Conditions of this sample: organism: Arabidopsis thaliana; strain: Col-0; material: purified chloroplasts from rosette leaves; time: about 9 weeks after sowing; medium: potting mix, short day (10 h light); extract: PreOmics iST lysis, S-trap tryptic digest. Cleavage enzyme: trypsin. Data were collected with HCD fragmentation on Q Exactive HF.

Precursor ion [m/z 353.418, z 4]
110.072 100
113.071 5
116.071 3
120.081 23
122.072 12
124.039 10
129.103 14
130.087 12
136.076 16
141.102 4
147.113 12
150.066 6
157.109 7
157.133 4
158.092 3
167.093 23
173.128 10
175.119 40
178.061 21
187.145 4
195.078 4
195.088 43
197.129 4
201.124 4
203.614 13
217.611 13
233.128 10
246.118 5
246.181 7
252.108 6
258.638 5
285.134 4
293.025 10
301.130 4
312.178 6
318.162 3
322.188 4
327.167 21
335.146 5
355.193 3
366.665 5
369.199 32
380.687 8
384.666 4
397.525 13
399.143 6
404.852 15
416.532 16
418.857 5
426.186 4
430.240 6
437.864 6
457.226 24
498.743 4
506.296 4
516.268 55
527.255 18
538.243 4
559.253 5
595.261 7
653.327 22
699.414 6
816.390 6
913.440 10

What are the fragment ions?
imm H: 110.072
imm F: 120.081
a2: 129.103
imm Y: 136.076
y1-H2O: 157.109
y1-NH3: 158.092
int(GH-CO): 167.093
y1: 175.119
int(GH): 195.088
int(GHG): 252.108
y4^2+: 258.638
int(HF): 285.134
int(YH): 301.130
y2: 312.178
y5^2+: 327.167
y3: 369.199
int(GHGM(ox)): 399.143
y10^3+: 418.857
y11^3+: 437.864
y7^2+: 457.226
y4: 516.268
y9-CH4SO^2+: 527.255
y9^2+: 559.253
b6: 595.261
y5: 653.327
y6: 816.390
y7: 913.440

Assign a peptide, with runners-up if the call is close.
VGHGM(ox)PYHFGHR, probability 0.99

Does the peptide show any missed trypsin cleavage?
Zero missed sites.

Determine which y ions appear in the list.
y1, y2, y3, y4, y5, y6, y7, y9, y10 and y11.

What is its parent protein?
Protein TIC 55, chloroplastic (TIC55, Q9SK50, Arabidopsis thaliana), residues 405 to 416 (not unique: other genes encoding it, 1).